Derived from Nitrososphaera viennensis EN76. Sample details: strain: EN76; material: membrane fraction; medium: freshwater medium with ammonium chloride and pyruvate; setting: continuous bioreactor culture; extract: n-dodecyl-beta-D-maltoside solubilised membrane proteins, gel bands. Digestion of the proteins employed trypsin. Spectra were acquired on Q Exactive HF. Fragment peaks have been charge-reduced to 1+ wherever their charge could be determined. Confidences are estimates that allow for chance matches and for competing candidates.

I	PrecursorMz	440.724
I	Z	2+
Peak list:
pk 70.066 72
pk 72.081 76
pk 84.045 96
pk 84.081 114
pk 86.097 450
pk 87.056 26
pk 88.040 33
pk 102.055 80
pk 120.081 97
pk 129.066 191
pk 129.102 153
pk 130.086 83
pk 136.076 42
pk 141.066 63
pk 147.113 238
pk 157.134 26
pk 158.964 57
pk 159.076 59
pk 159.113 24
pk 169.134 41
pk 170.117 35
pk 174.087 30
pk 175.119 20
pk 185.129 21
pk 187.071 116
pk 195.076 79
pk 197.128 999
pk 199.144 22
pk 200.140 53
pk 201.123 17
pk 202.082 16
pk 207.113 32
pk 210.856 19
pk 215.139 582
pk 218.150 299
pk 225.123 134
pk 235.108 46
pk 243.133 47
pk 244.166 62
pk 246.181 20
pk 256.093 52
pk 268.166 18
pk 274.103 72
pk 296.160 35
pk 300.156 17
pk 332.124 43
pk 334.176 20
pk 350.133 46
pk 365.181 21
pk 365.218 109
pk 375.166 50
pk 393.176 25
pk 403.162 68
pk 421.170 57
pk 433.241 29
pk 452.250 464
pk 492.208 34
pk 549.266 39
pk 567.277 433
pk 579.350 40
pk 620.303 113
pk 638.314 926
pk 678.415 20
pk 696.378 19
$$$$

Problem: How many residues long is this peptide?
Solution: 8 residues.

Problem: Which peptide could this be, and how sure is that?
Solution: EIADSFAK (prob. 0.99)

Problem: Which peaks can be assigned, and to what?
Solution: y1 (147.113), y2 (218.150), y3 (365.218), y4 (452.250), y5 (567.277), y6 (638.314), b2 (243.133), y1-H2O (129.102), y1-NH3 (130.086), y2-H2O (200.140), y2-NH3 (201.123), y5-H2O (549.266), y6-H2O (620.303), b2-H2O (225.123), b3-H2O (296.160), a1 (102.055), a2 (215.139), internal IA-CO (157.134), internal AD-CO (159.076), internal IA (185.129), internal AD (187.071), internal SF-CO (207.113), internal SF (235.108), internal ADS-H2O (256.093), internal ADS (274.103), internal IAD (300.156), internal DSF-H2O (332.124), internal DSF (350.133), internal ADSF (421.170), imm E-H2O (84.045), imm K-NH3 (84.081), imm L/I (86.097), imm D (88.040), imm F (120.081)